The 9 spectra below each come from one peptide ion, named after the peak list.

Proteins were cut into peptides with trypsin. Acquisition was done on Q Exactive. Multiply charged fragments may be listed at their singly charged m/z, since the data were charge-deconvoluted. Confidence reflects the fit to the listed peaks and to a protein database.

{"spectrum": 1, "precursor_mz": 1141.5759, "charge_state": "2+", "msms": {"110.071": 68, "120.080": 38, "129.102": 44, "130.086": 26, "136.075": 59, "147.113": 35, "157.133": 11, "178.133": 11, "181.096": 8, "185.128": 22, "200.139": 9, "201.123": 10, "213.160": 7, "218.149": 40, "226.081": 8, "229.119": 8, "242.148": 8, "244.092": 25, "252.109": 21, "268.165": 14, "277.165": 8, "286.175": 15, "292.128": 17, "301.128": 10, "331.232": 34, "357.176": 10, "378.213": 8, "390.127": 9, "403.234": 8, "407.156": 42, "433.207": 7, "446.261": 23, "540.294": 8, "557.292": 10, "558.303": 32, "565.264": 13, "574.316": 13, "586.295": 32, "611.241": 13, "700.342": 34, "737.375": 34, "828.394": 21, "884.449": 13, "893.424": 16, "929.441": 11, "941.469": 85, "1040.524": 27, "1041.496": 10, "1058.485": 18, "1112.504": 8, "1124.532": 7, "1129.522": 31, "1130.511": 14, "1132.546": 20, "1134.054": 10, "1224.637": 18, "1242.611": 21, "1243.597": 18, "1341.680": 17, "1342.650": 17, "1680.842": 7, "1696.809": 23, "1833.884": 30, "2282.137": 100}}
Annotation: {"147.11": "y1", "218.15": "y2", "331.23": "y3", "446.26": "y4", "574.32": "y5", "737.38": "y6", "884.45": "y7", "941.47": "y8", "1040.52": "y9", "1833.88": "y16", "185.13": "b2", "286.18": "b3", "586.30": "b5", "700.34": "b6", "828.39": "b7", "929.44": "b8", "1058.49": "b9", "1129.52": "b10", "565.26": "b10^2+", "1242.61": "b11", "1341.68": "b12", "129.10": "y1-H2O", "130.09": "y1-NH3", "200.14": "y2-H2O", "201.12": "y2-NH3", "557.29": "y5-NH3", "268.17": "b3-H2O", "1112.50": "b10-NH3", "157.13": "a2", "558.30": "a5", "2282.14": "prec", "213.16": "int. LV", "229.12": "int. DL", "244.09": "int. QD", "252.11": "int. HN", "292.13": "int. YQ", "301.13": "int. YH", "357.18": "int. QDL", "407.16": "int. YQD", "110.07": "immonium H", "120.08": "immonium F", "136.08": "immonium Y"}
Suggested sequence: LATYHNQTEALVGFYQDLAK
Conf.: very strong

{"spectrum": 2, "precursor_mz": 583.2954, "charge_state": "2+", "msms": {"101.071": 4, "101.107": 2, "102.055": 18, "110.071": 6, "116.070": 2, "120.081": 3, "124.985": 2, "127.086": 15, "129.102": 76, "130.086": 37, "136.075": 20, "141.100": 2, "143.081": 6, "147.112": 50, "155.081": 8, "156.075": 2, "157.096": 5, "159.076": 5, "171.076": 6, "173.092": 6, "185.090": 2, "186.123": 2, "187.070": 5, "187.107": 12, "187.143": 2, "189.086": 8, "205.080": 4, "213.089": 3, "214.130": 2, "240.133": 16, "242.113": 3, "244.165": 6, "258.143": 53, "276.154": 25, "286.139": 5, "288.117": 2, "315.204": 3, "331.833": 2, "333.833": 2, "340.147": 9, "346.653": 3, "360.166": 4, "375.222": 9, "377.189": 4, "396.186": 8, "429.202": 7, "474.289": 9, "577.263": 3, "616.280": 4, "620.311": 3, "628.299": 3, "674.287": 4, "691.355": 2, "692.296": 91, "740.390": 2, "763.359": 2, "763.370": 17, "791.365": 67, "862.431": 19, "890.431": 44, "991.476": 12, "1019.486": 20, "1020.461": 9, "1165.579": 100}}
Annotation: {"147.11": "y1", "276.15": "y2", "375.22": "y3", "474.29": "y4", "377.19": "b3", "577.26": "b5", "692.30": "b6", "346.65": "b6^2+", "791.37": "b7", "396.19": "b7^2+", "890.43": "b8", "1019.49": "b9", "129.10": "y1-H2O", "130.09": "y1-NH3", "258.14": "y2-H2O", "360.17": "b3-NH3", "674.29": "b6-H2O", "763.37": "a7", "862.43": "a8", "991.48": "a9", "1165.58": "prec", "214.13": "int. GR", "101.11": "immonium K", "102.06": "immonium E", "136.08": "immonium Y"}
Suggested sequence: YGRAEDVVEK
Conf.: very strong

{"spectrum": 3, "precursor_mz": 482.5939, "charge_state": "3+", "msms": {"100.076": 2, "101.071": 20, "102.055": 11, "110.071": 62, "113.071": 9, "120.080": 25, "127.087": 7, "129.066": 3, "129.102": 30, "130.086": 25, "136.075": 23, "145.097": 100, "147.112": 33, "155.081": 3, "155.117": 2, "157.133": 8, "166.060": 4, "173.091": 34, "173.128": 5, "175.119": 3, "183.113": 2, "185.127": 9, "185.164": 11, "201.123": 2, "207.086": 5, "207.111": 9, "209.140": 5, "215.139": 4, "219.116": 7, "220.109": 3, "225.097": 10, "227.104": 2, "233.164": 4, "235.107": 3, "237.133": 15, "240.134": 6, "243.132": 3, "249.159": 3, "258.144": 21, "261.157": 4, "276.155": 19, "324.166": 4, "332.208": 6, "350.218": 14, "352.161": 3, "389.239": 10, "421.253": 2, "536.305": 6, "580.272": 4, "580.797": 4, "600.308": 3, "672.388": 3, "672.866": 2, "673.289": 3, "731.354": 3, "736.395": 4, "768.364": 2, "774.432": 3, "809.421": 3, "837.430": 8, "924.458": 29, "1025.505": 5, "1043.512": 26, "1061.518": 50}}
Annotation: {"147.11": "y1", "276.16": "y2", "389.24": "y3", "536.31": "y4", "736.40": "y6", "837.43": "y7", "924.46": "y8", "1061.52": "y9", "580.80": "y10^2+", "672.87": "y12^2+", "173.09": "b2", "129.10": "y1-H2O", "130.09": "y1-NH3", "258.14": "y2-H2O", "1043.51": "y9-H2O", "155.08": "b2-H2O", "145.10": "a2", "157.13": "int. AL-CO", "185.13": "int. AL", "207.09": "int. HS-H2O", "209.14": "int. VH-CO", "215.14": "int. IE-CO", "225.10": "int. HS", "233.16": "int. FI-CO", "237.13": "int. VH", "243.13": "int. IE", "261.16": "int. FI", "324.17": "int. VHS", "350.22": "int. LVH", "421.25": "int. ALVH", "102.06": "immonium E", "110.07": "immonium H", "120.08": "immonium F"}
Suggested sequence: TALVHSTAEFIEK
Conf.: very strong

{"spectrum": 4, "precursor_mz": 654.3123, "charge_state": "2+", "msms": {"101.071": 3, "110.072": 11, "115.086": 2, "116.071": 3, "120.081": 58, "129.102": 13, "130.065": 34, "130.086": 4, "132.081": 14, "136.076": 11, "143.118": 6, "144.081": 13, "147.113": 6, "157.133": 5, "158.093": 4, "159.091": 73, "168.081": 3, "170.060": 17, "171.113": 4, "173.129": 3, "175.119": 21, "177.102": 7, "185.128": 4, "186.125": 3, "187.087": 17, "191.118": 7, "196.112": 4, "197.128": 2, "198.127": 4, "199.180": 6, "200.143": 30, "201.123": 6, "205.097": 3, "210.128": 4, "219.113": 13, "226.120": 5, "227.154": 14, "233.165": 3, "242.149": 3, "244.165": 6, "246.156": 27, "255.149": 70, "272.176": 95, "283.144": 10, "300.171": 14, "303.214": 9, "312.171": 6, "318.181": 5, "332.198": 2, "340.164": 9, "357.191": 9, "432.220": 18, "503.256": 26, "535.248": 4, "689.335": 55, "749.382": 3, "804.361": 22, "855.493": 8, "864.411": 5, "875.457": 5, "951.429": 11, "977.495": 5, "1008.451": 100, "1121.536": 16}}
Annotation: {"175.12": "y1", "246.16": "y2", "432.22": "y4", "503.26": "y5", "689.34": "y6", "804.36": "y7", "951.43": "y8", "1008.45": "y9", "1121.54": "y10", "300.17": "b2", "357.19": "b3", "158.09": "y1-NH3", "272.18": "a2", "143.12": "int. LG-CO", "171.11": "int. LG", "177.10": "int. GF-CO", "205.10": "int. GF", "318.18": "int. LGF", "120.08": "immonium F", "159.09": "immonium W"}
Suggested sequence: WLGFDWAGEAR
Conf.: very strong

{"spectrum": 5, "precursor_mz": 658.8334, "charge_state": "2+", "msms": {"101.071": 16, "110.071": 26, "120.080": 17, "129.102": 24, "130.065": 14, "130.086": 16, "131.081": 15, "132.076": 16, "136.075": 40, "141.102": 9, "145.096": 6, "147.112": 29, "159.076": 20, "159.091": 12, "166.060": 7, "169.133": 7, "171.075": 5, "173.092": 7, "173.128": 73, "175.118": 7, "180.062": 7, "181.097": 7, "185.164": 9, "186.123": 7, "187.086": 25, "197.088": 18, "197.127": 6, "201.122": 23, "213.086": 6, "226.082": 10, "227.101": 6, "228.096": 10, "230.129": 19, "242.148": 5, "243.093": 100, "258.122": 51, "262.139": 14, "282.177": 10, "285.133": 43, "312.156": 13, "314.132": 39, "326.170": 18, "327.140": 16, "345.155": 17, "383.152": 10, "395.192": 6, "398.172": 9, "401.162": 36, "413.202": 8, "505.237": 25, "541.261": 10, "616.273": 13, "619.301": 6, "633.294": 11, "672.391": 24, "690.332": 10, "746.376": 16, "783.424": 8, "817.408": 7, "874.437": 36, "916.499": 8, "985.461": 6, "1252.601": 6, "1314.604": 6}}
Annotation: {"147.11": "y1", "262.14": "y2", "505.24": "y4", "633.29": "y5", "746.38": "y6", "817.41": "y7", "874.44": "y8", "201.12": "b2", "129.10": "y1-H2O", "130.09": "y1-NH3", "616.27": "y5-NH3", "985.46": "y9-NH3", "173.13": "a2", "242.15": "int. GAI", "101.07": "immonium Q", "159.09": "immonium W"}
Suggested sequence: SLNQGAIQGWDK
Conf.: very strong

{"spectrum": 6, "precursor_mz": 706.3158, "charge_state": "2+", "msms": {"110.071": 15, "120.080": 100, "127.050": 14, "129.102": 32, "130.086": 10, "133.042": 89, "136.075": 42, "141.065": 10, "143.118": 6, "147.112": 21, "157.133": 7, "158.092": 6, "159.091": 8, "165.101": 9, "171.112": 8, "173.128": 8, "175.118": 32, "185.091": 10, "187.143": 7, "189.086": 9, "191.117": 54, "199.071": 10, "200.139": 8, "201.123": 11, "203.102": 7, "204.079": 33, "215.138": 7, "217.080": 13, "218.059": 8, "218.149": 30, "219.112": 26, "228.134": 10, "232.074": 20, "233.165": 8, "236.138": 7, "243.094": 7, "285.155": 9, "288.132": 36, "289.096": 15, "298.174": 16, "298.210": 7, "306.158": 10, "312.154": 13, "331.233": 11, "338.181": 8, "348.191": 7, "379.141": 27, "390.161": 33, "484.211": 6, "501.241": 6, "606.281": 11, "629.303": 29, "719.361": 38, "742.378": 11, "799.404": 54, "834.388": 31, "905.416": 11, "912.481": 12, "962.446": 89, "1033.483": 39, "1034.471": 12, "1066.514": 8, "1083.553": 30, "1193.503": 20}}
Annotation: {"175.12": "y1", "306.16": "y2", "606.28": "y4", "719.36": "y5", "834.39": "y6", "962.45": "y8", "1033.48": "y9", "1193.50": "y10", "219.11": "b2", "379.14": "b3", "158.09": "y1-NH3", "191.12": "a2", "289.10": "int. C[Carbamidomethyl]AG", "120.08": "immonium F", "133.04": "immonium C(cam)", "159.09": "immonium W"}
Suggested sequence: AFC[Carbamidomethyl]AGADLNWMR
Conf.: very strong

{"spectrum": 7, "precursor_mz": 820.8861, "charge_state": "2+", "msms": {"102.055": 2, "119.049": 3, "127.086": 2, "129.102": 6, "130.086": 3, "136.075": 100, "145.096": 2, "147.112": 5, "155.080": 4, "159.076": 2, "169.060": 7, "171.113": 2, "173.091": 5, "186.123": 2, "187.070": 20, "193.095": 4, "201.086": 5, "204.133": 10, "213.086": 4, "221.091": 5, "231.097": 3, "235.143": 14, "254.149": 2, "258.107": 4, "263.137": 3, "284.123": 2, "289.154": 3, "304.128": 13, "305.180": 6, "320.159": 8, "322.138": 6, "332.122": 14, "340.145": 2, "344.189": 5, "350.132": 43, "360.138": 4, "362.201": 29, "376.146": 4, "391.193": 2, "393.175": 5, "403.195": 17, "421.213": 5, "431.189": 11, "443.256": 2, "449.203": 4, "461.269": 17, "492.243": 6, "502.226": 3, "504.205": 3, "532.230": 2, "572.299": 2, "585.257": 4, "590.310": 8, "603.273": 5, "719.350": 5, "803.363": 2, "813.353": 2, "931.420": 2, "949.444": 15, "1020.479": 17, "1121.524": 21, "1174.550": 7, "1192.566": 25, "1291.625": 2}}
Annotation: {"147.11": "y1", "204.13": "y2", "305.18": "y3", "362.20": "y4", "461.27": "y5", "590.31": "y6", "719.35": "y7", "949.44": "y9", "1020.48": "y10", "1121.52": "y11", "1192.57": "y12", "1291.63": "y13", "187.07": "b2", "350.13": "b3", "449.20": "b4", "129.10": "y1-H2O", "130.09": "y1-NH3", "186.12": "y2-H2O", "344.19": "y4-H2O", "443.26": "y5-H2O", "572.30": "y6-H2O", "1174.55": "y12-H2O", "169.06": "b2-H2O", "332.12": "b3-H2O", "431.19": "b4-H2O", "502.23": "b5-H2O", "603.27": "b6-H2O", "102.06": "a1", "159.08": "a2", "322.14": "a3", "145.10": "int. AT-CO", "155.08": "int. AT-H2O", "171.11": "int. VA", "173.09": "int. AT", "193.10": "int. GY-CO", "201.09": "int. AE", "213.09": "int. ET-H2O", "221.09": "int. GY", "231.10": "int. ET", "235.14": "int. YV-CO", "263.14": "int. YV", "320.16": "int. GYV", "360.14": "int. ETE", "391.19": "int. GYVA", "136.08": "immonium Y"}
Suggested sequence: EGYVATAETEEVGTGK
Conf.: very strong

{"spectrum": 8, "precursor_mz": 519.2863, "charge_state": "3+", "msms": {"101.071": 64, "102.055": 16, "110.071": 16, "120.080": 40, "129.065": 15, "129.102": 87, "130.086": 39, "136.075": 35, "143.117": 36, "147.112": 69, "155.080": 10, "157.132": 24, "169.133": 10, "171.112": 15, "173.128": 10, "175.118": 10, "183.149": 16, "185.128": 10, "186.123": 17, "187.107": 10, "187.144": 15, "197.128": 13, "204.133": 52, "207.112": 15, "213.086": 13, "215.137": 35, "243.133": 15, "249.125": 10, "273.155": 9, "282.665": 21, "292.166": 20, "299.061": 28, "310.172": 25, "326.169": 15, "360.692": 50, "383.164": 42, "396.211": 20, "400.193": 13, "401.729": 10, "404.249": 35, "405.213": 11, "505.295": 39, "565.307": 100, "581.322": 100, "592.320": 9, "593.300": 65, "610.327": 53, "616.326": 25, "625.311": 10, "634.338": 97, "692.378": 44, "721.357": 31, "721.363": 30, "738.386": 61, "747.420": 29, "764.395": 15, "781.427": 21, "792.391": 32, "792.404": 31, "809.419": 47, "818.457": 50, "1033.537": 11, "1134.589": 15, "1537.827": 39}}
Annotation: {"147.11": "y1", "204.13": "y2", "404.25": "y4", "505.30": "y5", "634.34": "y6", "747.42": "y7", "818.46": "y8", "400.19": "b3", "249.13": "b4^2+", "610.33": "b5", "738.39": "b6", "809.42": "b7", "405.21": "b7^2+", "129.10": "y1-H2O", "130.09": "y1-NH3", "186.12": "y2-H2O", "187.11": "y2-NH3", "273.16": "y3-H2O", "616.33": "y6-H2O", "383.16": "b3-NH3", "592.32": "b5-H2O", "593.30": "b5-NH3", "721.36": "b6-NH3", "360.69": "b6-H2O^2+", "792.39": "b7-NH3", "396.21": "b7-H2O^2+", "1033.54": "b9-H2O", "1134.59": "b10-H2O", "101.07": "a1", "781.43": "a7", "157.13": "int. AI-CO", "185.13": "int. AI", "187.14": "int. TL-CO", "197.13": "int. TL-H2O", "215.14": "int. TL", "243.13": "int. IE", "102.06": "immonium E"}
Suggested sequence: QDRPIQAIETLSGK
Conf.: very strong

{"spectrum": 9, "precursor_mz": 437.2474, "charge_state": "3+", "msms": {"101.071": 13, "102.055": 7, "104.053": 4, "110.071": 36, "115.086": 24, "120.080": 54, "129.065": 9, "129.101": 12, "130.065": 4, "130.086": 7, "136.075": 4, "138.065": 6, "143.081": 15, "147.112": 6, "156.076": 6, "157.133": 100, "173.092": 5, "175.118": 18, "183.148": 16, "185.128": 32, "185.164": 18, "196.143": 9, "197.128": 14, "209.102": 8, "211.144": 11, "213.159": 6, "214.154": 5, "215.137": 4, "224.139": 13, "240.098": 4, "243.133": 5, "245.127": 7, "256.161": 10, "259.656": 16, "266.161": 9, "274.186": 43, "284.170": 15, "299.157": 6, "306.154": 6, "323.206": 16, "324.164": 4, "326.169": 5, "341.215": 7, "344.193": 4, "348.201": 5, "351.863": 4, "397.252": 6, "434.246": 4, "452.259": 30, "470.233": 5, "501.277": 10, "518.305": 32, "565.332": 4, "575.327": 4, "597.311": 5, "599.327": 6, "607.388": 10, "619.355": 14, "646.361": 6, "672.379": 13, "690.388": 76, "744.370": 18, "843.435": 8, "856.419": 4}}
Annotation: {"147.11": "y1", "284.17": "y2", "452.26": "y4", "599.33": "y5", "856.42": "y7", "341.22": "b3", "129.10": "y1-H2O", "130.09": "y1-NH3", "266.16": "y2-H2O", "434.25": "y4-H2O", "224.14": "b2-H2O", "323.21": "b3-H2O", "565.33": "b5-H2O", "101.07": "a1", "214.15": "a2", "306.15": "int. PAH", "102.06": "immonium E", "110.07": "immonium H", "120.08": "immonium F"}
Suggested sequence: QLVIEQFPAHK
Conf.: very strong